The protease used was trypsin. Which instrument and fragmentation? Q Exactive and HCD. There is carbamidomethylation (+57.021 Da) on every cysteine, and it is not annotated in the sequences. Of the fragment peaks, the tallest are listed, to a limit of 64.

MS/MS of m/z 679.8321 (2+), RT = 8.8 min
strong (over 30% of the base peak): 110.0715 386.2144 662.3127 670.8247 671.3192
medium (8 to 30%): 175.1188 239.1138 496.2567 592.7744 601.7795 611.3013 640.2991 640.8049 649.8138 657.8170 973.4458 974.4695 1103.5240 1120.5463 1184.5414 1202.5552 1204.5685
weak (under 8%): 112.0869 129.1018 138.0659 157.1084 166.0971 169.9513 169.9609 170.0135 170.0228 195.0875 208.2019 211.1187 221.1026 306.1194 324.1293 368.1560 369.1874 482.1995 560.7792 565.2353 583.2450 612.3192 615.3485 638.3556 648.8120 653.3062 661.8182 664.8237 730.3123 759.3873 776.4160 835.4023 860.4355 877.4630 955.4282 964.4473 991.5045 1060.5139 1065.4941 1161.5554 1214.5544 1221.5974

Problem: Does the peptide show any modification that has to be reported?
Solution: No.

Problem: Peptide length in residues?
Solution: 12 residues in total.

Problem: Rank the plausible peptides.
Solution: HTENTFSRPGGR
ID confidence: 99%

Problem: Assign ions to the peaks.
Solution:
imm H: 110.07
imm R-NH3: 112.09
y1-H2O: 157.11
y1: 175.12
a2: 211.12
b2-H2O: 221.10
b2: 239.11
b3: 368.16
y4-NH3: 369.19
y4: 386.21
b4: 482.20
y9++: 496.26
y10++: 560.78
b5-H2O: 565.24
b5: 583.25
b11++: 592.77
y11++: 611.30
y6-NH3: 612.32
parent-H2O++: 670.82
parent-NH3++: 671.32
b6: 730.31
y7-NH3: 759.39
y7: 776.42
y8-NH3: 860.44
y8: 877.46
b8-H2O: 955.43
b8: 973.45
y9: 991.50
y10-NH3: 1103.52
y10: 1120.55
b11: 1184.54
y11-NH3: 1204.57
y11: 1221.60

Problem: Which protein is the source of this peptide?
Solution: Caldesmon (CALD1, Q05682), residues 505 to 516.